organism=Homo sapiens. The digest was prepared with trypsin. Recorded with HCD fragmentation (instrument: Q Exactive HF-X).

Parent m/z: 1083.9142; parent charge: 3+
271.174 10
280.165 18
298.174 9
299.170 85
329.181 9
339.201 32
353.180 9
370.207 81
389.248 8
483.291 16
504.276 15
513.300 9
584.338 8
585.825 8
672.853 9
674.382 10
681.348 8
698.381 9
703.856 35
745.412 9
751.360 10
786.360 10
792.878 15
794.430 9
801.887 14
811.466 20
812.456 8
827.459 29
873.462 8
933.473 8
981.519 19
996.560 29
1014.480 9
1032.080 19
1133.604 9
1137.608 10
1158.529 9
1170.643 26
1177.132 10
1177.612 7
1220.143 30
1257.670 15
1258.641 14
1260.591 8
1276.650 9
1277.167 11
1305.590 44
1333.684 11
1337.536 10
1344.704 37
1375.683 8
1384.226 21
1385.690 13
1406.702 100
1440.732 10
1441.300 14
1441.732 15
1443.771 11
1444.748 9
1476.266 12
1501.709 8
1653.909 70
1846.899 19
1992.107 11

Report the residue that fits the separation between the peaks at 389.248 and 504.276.
The interval measures 115.028 and matches aspartate (D), residue mass 115.027.

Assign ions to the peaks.
y(3) = 389.248; y(4) = 504.276; y(6) = 674.382; y(7) = 745.412; y(11) = 1170.643; y(11)++ = 585.825; y(12) = 1257.670; y(13) = 1344.704; y(13)++ = 672.853; y(14) = 1443.771; y(16) = 1653.909; y(16)++ = 827.459; y(19) = 1992.107; y(19)++ = 996.560; y(20)++ = 1032.080; y(24)++ = 1220.143; y(26)++ = 1333.684; y(27)++ = 1384.226; y(29)++ = 1476.266; b(3) = 299.170; b(4) = 370.207; b(5) = 483.291; b(6) = 584.338; b(7) = 698.381; b(8) = 811.466; y(6)-NH3++ = 329.181; b(4)-NH3 = 353.180; b(7)-NH3 = 681.348; b(8)-NH3 = 794.430; a(3) = 271.174; int. PSL-H2O = 280.165; int. PSL = 298.174; int. PLQ = 339.201

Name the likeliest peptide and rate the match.
NAIAITNISSSDAPLQPLVSSPSLQAAVDKNK, 99%

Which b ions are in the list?
b3, b4, b5, b6, b7 and b8.